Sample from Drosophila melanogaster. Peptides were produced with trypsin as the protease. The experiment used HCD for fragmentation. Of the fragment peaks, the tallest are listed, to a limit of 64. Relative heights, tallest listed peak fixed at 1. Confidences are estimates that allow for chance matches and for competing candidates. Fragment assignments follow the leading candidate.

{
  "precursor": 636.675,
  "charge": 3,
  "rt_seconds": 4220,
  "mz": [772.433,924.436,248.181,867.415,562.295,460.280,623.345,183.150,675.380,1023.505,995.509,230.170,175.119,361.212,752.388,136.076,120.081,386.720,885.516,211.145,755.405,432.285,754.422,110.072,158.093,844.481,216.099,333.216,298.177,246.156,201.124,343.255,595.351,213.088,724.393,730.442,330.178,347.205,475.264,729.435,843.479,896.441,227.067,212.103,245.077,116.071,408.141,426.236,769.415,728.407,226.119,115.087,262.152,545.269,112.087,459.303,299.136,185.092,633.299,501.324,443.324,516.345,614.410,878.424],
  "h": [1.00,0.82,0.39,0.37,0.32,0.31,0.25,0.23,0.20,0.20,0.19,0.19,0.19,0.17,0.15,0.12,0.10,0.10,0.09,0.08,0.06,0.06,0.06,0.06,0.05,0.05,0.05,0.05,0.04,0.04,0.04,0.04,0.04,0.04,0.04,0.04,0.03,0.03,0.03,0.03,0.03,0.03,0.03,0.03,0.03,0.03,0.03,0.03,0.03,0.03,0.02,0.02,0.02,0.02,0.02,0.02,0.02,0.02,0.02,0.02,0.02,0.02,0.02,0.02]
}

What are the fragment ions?
y1 +R 175.119 | y2 +A 246.156 | y3 +T 347.205 | y4 +Q 475.264 | y5 +S 562.295 | y6 +L 675.380 | y7 +P 772.433 | y7++ 386.720 | y8 +I 885.516 | b1 +(+229.16)-M 361.212 | b2 +V 460.280 | b3 +Y 623.345 | b4 +E 752.388 | b5 +D 867.415 | b6 +G 924.436 | b7 +V 1023.505 | y1-NH3 158.093 | y3-NH3 330.178 | y5-NH3 545.269 | y7-H2O 754.422 | y7-NH3 755.405 | a1 333.216 | a2 432.285 | a3 595.351 | a4 724.393 | a6 896.441 | a7 995.509 | internal IP-CO 183.150 | internal LS 201.124 | internal IP 211.145 | internal SQ 216.099 | internal ED-H2O 227.067 | internal ED 245.077 | internal PLS 298.177 | internal YED 408.141 | internal PLSQ 426.236 | imm R-NH3 112.087 | imm Y 136.076 | cleaved tag 230.170

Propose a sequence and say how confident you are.
(+229.16)-MVYEDGVIPLSQTAR
Confidence: 0.99

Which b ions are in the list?
b1, b2, b3, b4, b5, b6 and b7.